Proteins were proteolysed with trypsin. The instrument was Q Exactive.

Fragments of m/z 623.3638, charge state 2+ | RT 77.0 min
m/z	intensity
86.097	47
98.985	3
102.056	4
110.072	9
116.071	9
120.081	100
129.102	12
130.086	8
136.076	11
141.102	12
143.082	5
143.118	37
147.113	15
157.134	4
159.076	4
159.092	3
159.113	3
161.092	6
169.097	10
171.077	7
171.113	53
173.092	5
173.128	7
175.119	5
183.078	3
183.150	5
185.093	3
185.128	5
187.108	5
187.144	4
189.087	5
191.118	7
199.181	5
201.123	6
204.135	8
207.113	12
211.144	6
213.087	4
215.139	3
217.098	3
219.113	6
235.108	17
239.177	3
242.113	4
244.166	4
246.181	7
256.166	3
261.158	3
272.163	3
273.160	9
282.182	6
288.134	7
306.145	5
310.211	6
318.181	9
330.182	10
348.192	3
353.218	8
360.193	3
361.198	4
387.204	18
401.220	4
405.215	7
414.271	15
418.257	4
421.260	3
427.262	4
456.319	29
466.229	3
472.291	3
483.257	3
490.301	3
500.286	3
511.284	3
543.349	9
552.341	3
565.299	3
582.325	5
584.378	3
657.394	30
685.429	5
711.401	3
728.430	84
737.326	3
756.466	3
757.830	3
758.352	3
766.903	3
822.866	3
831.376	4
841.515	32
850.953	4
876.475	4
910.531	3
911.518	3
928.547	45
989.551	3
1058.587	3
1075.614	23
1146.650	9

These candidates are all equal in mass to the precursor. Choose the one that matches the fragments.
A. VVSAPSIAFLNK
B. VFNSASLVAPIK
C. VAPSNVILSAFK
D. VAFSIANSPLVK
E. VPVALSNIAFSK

Option D. Compare the matched b and y ions: 4 for A, 3 for B, 4 for C, 14 for D and 2 for E.

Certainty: 0.99
Peak assignments: immonium L/I = 86.097 | immonium F = 120.081 | y1-18 = 129.102 | y1-17 = 130.086 | a2 = 143.118 | y1 = 147.113 | internal IA-28 = 157.134 | b2 = 171.113 | internal SI-28 = 173.128 | internal PL-28 = 183.150 | internal SP = 185.093 | internal IA = 185.128 | internal AF-28 = 191.118 | internal SI = 201.123 | internal FS-28 = 207.113 | internal PL = 211.144 | internal FS-18 = 217.098 | internal AF = 219.113 | internal FS = 235.108 | y2 = 246.181 | internal SIA = 272.163 | internal AFS-18 = 288.134 | internal AFS = 306.145 | internal PLV = 310.211 | b3 = 318.181 | internal FSI-18 = 330.182 | internal FSI = 348.192 | b4-18 = 387.204 | b4 = 405.215 | y8^2+ = 421.260 | y4 = 456.319 | b5-18 = 500.286 | y5 = 543.349 | y6 = 657.394 | y7-17 = 711.401 | y7 = 728.430 | y8 = 841.515 | y9-18 = 910.531 | y9-17 = 911.518 | y9 = 928.547 | y10-17 = 1058.587 | y10 = 1075.614 | y11 = 1146.650